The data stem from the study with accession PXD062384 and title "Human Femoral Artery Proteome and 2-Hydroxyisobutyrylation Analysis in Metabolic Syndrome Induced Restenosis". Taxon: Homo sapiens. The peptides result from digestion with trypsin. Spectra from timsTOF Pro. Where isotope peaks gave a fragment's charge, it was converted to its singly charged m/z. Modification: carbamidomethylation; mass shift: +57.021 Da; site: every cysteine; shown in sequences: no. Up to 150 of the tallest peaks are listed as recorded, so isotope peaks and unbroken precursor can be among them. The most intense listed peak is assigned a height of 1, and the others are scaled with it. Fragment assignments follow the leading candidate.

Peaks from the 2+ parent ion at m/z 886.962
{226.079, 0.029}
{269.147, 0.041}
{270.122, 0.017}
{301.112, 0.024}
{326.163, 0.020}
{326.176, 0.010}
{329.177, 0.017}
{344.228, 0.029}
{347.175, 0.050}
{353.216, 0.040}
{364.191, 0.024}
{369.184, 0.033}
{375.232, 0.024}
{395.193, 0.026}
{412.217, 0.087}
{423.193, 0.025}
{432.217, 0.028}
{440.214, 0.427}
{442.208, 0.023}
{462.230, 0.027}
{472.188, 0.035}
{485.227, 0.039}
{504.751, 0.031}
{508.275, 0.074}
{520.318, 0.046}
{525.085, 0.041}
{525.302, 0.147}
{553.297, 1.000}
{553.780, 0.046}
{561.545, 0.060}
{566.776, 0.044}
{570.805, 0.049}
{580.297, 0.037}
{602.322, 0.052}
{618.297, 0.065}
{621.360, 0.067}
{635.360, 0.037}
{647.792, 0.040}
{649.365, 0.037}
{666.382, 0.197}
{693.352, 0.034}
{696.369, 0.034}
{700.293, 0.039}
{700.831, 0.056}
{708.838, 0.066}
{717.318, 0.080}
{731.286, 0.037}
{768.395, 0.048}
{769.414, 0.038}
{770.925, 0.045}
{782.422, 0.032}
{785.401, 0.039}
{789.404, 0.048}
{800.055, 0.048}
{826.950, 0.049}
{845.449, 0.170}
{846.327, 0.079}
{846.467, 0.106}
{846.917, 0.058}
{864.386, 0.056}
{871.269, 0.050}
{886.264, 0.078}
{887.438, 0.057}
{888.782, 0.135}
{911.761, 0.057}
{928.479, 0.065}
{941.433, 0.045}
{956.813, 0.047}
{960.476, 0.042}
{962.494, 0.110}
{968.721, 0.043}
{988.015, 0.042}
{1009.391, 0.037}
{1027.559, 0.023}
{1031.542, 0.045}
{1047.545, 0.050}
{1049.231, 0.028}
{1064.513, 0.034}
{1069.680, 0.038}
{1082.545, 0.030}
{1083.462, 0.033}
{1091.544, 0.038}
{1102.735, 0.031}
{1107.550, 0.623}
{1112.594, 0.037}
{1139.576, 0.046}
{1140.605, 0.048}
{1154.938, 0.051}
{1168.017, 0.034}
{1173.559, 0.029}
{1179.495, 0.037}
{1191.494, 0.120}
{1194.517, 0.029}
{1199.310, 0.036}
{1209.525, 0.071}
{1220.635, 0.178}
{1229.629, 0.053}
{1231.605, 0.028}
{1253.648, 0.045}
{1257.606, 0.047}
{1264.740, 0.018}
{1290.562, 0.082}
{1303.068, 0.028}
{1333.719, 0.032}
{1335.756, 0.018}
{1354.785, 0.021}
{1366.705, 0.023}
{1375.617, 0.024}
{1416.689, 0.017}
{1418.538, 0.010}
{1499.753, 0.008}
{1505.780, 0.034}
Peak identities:
y4	520.318
y7 +PNN	845.449
y8 +D	960.476
y9 +F	1107.550
y10 +I	1220.635
y11 +L	1333.719
b2 +(+26)-IE	269.147
b3 +G	326.176
b4 +N	440.214
b5 +L	553.297
b6 +I	666.382
b8 +FD	928.479
b10 +PN	1139.576
b12 +NY	1416.689
b4-NH3	423.193
b6-NH3	649.365
a4	412.217
a5	525.302
Peptide matches: {"(+26)-IEGNLIFDPNNYLPK": "fairly high"}
Intensity explained: 44%
Protein match: Apolipoprotein B-100 (APOB, P04114)
Residues: 655-669
Taxon: Homo sapiens
Observed mass: 1771.909 Da
Residues the ladder does not order: I1-E2, P9-N10, L13-K15